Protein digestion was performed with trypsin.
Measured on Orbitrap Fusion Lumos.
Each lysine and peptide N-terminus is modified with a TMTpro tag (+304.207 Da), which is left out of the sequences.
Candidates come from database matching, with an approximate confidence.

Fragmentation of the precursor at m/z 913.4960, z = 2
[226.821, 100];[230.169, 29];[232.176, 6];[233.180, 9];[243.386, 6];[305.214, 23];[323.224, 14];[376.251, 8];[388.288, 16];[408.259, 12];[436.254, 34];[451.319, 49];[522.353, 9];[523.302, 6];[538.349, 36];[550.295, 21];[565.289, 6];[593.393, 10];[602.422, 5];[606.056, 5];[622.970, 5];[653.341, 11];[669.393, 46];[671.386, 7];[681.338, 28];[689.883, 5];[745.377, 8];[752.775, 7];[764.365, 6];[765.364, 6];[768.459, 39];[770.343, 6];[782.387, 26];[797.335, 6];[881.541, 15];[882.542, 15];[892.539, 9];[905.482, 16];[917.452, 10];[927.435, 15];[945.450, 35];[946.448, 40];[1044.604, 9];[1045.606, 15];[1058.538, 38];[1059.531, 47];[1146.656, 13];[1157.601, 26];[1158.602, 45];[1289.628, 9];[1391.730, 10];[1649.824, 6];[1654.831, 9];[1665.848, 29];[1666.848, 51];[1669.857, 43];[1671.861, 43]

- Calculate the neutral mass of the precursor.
  The calculation (m/z − 1.00728) × 2 returns 1824.977 Da.

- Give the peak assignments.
  451.319,y1
669.393,y3
946.448,b5 M+1
768.459,y4
1058.538,b6
538.349,y2
945.450,b5
436.254,b1
681.338,b3
1157.601,b7
782.387,b4
305.214,intact tag
550.295,b2
882.542,y5 M+1
927.435,b5-H2O
881.541,y5
408.259,a1
653.341,a3
917.452,a5
1044.604,y6
765.364,b4-NH3
764.365,b4-H2O

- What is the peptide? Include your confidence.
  {"MNMTYLVMSK": "very strong"}

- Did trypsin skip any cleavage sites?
  No, none.

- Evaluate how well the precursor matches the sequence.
  The m/z should be 913.4971 in theory, so the error is -1.2 ppm.

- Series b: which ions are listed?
  b1, b2, b3, b4, b5, b6 and b7.